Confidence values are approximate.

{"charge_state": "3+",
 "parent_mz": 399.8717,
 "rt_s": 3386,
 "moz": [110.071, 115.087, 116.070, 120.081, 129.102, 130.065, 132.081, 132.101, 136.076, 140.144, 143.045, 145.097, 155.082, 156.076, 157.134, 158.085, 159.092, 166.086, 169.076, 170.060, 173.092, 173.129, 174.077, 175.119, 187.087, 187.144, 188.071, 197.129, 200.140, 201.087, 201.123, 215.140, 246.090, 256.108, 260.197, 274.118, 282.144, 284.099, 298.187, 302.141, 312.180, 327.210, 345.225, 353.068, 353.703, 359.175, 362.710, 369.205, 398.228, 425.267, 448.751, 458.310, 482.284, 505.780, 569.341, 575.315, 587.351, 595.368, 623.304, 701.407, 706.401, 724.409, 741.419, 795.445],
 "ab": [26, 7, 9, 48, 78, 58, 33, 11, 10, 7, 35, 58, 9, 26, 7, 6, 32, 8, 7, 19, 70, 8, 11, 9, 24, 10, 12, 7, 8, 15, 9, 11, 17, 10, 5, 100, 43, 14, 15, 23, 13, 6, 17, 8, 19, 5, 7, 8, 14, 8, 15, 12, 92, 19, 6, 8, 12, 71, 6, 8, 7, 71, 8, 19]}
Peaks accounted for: 110.07 -> imm(H), 145.10 -> TA-28 internal, 155.08 -> TA-18 internal, 156.08 -> y1, 159.09 -> imm(W), 173.09 -> TA internal, 201.09 -> AE internal, 274.12 -> a2, 284.10 -> b2-18, 298.19 -> y5^2, 312.18 -> y2, 353.70 -> y6-18^2, 362.71 -> y6^2, 398.23 -> y7^2, 425.27 -> y3, 448.75 -> y8^2, 482.28 -> y4, 595.37 -> y5, 706.40 -> y6-18, 724.41 -> y6, 795.45 -> y7
Candidates, best first:
1. DWTAELGIRH: 99%
Mods: none
Elemental formula: C53H80N16O16
Calculated monoisotopic mass: 1196.5938 Da
Intensity explained: 51%
Bonds covered: 8 of 9
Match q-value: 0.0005
Measured neutral mass: 1196.593 Da

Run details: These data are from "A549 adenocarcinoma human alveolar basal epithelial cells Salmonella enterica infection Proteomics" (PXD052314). Species listed for the study: Escherichia coli and Homo sapiens. Experimental condition: strain: A549; material: cells. There was no protease digestion in this experiment. Fragmentation was carried out by HCD, with Orbitrap Exploris 480 as the instrument.